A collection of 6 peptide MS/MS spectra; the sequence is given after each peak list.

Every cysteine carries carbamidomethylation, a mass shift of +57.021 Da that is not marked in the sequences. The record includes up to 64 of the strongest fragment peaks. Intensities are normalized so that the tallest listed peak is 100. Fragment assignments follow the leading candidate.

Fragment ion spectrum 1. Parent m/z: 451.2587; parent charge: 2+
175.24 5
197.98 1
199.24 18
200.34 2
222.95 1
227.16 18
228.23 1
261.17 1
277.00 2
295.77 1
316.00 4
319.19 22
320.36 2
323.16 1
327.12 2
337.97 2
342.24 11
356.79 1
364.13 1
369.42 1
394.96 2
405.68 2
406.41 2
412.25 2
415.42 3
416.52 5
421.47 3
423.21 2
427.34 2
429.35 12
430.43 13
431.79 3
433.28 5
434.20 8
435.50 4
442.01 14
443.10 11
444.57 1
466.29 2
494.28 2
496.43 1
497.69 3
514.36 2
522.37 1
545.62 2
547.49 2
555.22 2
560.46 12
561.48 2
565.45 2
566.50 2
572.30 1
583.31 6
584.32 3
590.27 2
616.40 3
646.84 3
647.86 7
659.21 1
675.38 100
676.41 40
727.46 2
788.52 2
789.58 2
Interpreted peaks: 175.24 y1; 319.19 y3; 560.46 y5; 675.38 y6; 227.16 b2; 342.24 b3; 583.31 b5; 727.46 b7; 429.35 y4-H2O; 565.45 b5-H2O; 199.24 a2; 427.34 a4; 561.48 y5 13C; 584.32 b5 13C; 676.41 y6 13C
Possible sequences:
#1 LLDLQGSR [very high, 98%]

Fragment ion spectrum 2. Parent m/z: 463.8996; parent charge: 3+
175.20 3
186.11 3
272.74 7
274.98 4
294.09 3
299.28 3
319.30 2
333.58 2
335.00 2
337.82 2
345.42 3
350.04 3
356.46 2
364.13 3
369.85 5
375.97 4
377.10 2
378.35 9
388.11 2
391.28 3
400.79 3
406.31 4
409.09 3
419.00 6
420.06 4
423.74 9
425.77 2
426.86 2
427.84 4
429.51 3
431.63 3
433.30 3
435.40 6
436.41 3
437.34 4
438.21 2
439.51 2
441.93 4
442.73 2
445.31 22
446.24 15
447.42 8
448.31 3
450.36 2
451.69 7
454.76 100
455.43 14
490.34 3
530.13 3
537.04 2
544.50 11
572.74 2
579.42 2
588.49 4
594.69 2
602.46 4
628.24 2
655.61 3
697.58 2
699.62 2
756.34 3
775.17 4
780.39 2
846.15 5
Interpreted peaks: 274.98 y2; 375.97 y3; 846.15 b8; 423.74 b8^2
Possible sequences:
#1 LFAPEGCAPATQK [high, 90%]

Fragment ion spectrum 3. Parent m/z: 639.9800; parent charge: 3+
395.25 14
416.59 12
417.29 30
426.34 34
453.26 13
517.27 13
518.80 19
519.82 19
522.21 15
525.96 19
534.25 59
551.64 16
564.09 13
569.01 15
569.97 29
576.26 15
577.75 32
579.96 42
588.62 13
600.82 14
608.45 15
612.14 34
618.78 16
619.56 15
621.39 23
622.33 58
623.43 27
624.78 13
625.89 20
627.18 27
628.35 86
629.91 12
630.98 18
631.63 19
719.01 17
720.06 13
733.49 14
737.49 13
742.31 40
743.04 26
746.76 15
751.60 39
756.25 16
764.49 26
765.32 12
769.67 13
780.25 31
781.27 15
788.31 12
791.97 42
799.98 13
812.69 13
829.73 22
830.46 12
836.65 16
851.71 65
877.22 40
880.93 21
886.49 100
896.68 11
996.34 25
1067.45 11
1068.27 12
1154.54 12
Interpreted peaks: 522.21 y4; 764.49 y6; 851.71 y7; 426.34 y7^2; 569.97 y10^2; 751.60 y13^2; 417.29 b4; 780.25 b7; 1067.45 b10; 534.25 b10^2; 1154.54 b11; 577.75 b11^2; 765.32 y6 13C; 781.27 b7 13C
Possible sequences:
#1 FGLVTDFTDASQNDFLK [high, 90%]

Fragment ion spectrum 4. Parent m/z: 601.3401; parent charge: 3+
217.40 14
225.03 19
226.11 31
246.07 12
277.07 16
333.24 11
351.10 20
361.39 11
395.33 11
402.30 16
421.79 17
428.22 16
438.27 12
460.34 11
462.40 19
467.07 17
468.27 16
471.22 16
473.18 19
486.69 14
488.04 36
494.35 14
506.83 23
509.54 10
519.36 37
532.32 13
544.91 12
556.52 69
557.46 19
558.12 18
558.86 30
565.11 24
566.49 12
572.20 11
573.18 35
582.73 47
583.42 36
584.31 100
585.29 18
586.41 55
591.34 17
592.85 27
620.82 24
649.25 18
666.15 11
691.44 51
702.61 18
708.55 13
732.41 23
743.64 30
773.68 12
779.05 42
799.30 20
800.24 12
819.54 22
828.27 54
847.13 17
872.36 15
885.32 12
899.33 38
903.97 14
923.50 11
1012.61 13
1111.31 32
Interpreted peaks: 246.07 y2; 473.18 y4; 691.44 y6; 488.04 y9^2; 899.33 b9; 1012.61 b10; 506.83 b10^2; 1111.31 b11; 556.52 b11^2; 779.05 b15^2; 620.82 b12-H2O^2; 819.54 b16-H2O^2; 828.27 b8 or b16^2
Possible sequences:
#1 TAEQTPLSALVFANLVK [high, 90%]

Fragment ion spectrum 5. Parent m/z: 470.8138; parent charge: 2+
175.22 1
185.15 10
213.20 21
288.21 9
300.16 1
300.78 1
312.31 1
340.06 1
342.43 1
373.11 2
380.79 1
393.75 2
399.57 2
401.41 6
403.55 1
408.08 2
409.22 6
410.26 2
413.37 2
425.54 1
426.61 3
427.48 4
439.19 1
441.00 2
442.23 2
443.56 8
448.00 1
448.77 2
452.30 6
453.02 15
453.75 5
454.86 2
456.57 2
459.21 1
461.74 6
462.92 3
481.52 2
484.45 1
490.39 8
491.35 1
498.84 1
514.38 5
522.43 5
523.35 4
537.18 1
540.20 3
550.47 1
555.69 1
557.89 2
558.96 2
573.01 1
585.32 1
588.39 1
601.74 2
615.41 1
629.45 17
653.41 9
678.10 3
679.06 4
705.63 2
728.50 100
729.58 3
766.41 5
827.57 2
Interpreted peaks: 288.21 y2; 401.41 y3; 514.38 y4; 629.45 y5; 728.50 y6; 827.57 y7; 213.20 b2; 653.41 b6; 766.41 b7; 409.22 b4-H2O; 522.43 b5-H2O; 185.15 a2; 410.26 b4-H2O 13C; 729.58 y6 13C
Possible sequences:
#1 LVVDLLLR [very high, 99%]

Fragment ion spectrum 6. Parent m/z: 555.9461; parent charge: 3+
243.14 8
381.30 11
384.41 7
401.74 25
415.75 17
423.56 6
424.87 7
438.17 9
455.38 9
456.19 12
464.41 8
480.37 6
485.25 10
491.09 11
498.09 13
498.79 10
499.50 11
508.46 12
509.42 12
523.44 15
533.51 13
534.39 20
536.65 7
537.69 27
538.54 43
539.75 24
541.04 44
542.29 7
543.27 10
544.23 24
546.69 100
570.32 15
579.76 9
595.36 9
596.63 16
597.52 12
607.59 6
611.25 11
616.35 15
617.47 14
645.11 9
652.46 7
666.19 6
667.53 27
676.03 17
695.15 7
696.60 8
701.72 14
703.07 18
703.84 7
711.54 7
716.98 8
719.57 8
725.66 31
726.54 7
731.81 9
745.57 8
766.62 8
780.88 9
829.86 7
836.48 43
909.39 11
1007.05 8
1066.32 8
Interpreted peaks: 508.46 y4; 836.48 y7; 243.14 b2; 456.19 b5; 570.32 b6; 667.53 b7; 415.75 b8^2; 523.44 b10^2; 579.76 b11^2; 438.17 b5-H2O
Possible sequences:
#1 NQAAANPYNTIFDVK [high, 90%]

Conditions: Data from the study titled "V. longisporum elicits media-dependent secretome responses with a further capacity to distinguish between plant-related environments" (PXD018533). The sample originates from Verticillium longisporum. Experimental condition: strain: Vl43; material: culture supernatant (exoproteome); medium: simulated xylem medium; time: 4 days in test medium after 4 days pre-culture. Cleaved with trypsin. Recorded with CID fragmentation (instrument: LTQ Orbitrap Velos). Expect fragment mass errors of up to 0.5 m/z.